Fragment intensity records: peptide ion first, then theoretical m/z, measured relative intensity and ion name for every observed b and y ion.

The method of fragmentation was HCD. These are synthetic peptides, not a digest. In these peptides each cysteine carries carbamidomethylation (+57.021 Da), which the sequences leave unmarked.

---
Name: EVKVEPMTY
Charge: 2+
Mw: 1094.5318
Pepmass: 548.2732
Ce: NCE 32
m_z: [182.081, 229.118, 283.129, 341.692, 357.213, 456.282, 511.222, 585.324, 682.377, 813.417, 867.428, 914.465]
RelativeIntensity: [1.00, 0.03, 0.72, 0.02, 0.11, 0.11, 0.12, 0.39, 0.09, 0.23, 0.09, 0.08]
label: ["y1+", "b2+", "y2+", "b6++", "b3+", "b4+", "y4+", "b5+", "b6+", "b7+", "y7+", "b8+"]

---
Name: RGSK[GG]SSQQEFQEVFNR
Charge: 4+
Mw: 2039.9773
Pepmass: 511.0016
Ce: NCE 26
m_z: [175.119, 218.619, 268.153, 289.162, 301.162, 396.704, 423.215, 436.230, 487.244, 535.299, 551.765, 625.300, 630.332, 664.341, 689.329, 753.850, 792.400, 845.422, 973.481, 1102.524]
RelativeIntensity: [0.06, 0.07, 0.04, 0.15, 0.04, 0.83, 0.07, 1.00, 0.12, 0.48, 0.48, 0.41, 0.04, 0.56, 0.25, 0.27, 0.31, 0.04, 0.04, 0.05]
label: ["y1+", "y3++", "y4++", "y2+", "b3+", "y6++", "b7++", "y3+", "b8++", "y4+", "b9++", "b10++", "b5+", "y5+", "b11++", "b12++", "y6+", "b7+", "b8+", "b9+"]

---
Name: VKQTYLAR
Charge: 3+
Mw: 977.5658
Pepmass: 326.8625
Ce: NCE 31
m_z: [175.119, 180.124, 228.171, 246.156, 356.229, 359.240, 440.256, 457.277, 522.303, 623.351, 751.410]
RelativeIntensity: [0.79, 0.03, 0.06, 0.81, 0.07, 1.00, 0.07, 0.08, 0.19, 0.17, 0.10]
label: ["y1+", "y3++", "b2+", "y2+", "b3+", "y3+", "y7++", "b4+", "y4+", "y5+", "y6+"]

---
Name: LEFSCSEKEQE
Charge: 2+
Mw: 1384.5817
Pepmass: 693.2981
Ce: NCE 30
m_z: [148.060, 243.134, 276.119, 390.202, 405.162, 455.185, 477.234, 498.701, 533.257, 555.742, 572.235, 662.299, 749.331, 853.340, 909.362, 996.394, 1110.477, 1143.462, 1238.536, 1272.505]
RelativeIntensity: [0.10, 1.00, 0.06, 0.10, 0.02, 0.04, 0.05, 0.05, 0.17, 0.02, 0.06, 0.07, 0.19, 0.02, 0.21, 0.43, 0.07, 0.33, 0.03, 0.04]
label: ["y1+", "b2+", "y2+", "b3+", "y3+", "y7++", "b4+", "y8++", "y4+", "b9++", "y9++", "y5+", "y6+", "b7+", "y7+", "y8+", "b9+", "y9+", "b10+", "y10+"]

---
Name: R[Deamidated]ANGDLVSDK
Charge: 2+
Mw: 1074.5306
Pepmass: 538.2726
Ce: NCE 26
m_z: [147.113, 229.130, 262.140, 343.172, 349.172, 424.211, 448.240, 459.730, 515.221, 561.324, 676.351, 733.373, 847.416, 918.453, 929.432]
RelativeIntensity: [0.14, 0.19, 0.16, 0.04, 1.00, 0.33, 0.36, 0.14, 0.02, 0.29, 0.18, 0.59, 0.90, 0.22, 0.14]
label: ["y1+", "b2+", "y2+", "b3+", "y3+", "y8++", "y4+", "y9++", "b5+", "y5+", "y6+", "y7+", "y8+", "y9+", "b9+"]

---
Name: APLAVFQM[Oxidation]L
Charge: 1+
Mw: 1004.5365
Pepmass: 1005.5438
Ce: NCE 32
m_z: [169.097, 279.137, 282.181, 353.218, 407.196, 452.287, 554.264, 599.355, 653.333, 724.370, 727.414, 874.449, 934.507]
RelativeIntensity: [0.14, 0.47, 0.90, 1.00, 0.15, 0.59, 0.11, 0.20, 0.03, 0.02, 0.15, 0.04, 0.02]
label: ["b2+", "y2+", "b3+", "b4+", "y3+", "b5+", "y4+", "b6+", "y5+", "y6+", "b7+", "b8+", "y8+"]

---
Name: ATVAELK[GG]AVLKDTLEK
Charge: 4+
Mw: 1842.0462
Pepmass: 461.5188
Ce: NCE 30
m_z: [147.113, 173.092, 272.160, 276.155, 343.198, 367.208, 389.239, 414.235, 423.750, 457.945, 473.284, 490.287, 500.959, 508.803, 524.638, 557.661, 605.314, 629.872, 686.414, 733.409, 750.935, 786.454, 846.493, 945.562, 1016.599]
RelativeIntensity: [0.14, 0.38, 0.05, 0.08, 0.02, 0.02, 0.02, 0.02, 0.08, 0.05, 0.24, 0.12, 0.04, 0.28, 0.16, 0.08, 0.12, 0.30, 0.50, 0.15, 0.55, 1.00, 0.16, 0.07, 0.18]
label: ["y1+", "b2+", "b3+", "y2+", "b4+", "y6++", "y3+", "b7++", "y7++", "y11+++", "y8++", "y4+", "y12+++", "y9++", "y13+++", "y14+++", "y5+", "y10++", "y11++", "y6+", "y12++", "y13++", "y7+", "y8+", "y9+"]

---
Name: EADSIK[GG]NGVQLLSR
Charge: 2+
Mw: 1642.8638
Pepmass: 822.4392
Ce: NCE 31
m_z: [175.119, 201.087, 262.151, 316.114, 375.235, 403.146, 488.319, 516.230, 564.828, 616.378, 621.370, 664.886, 715.446, 722.399, 757.918, 758.368, 772.468, 872.411, 886.510, 1028.501, 1128.648, 1241.732, 1328.765, 1443.791]
RelativeIntensity: [0.09, 0.03, 0.30, 0.07, 0.21, 0.16, 0.21, 0.05, 0.17, 0.33, 0.10, 0.08, 0.11, 0.07, 0.02, 0.08, 0.51, 0.03, 1.00, 0.03, 0.82, 0.09, 0.05, 0.02]
label: ["y1+", "b2+", "y2+", "b3+", "y3+", "b4+", "y4+", "b5+", "y9++", "y5+", "y10++", "y11++", "y6+", "y12++", "y13++", "b6+", "y7+", "b7+", "y8+", "b9+", "y9+", "y10+", "y11+", "y12+"]

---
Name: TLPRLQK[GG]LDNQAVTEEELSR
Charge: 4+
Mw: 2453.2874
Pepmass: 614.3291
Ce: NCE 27
m_z: [175.119, 215.139, 262.151, 375.235, 432.209, 468.293, 481.743, 504.278, 633.320, 709.436, 711.397, 746.915, 747.393, 762.363, 796.449, 846.973, 863.411, 911.495, 962.479, 1033.516]
RelativeIntensity: [0.04, 0.43, 0.12, 0.16, 0.09, 0.02, 0.03, 0.25, 0.44, 0.06, 0.07, 0.41, 0.71, 0.33, 0.14, 0.03, 1.00, 0.06, 0.30, 0.12]
label: ["y1+", "b2+", "y2+", "y3+", "y7++", "b4+", "y8++", "y4+", "y5+", "b6+", "b11++", "b12++", "y18+++", "y6+", "b13++", "b14++", "y7+", "b15++", "y8+", "y9+"]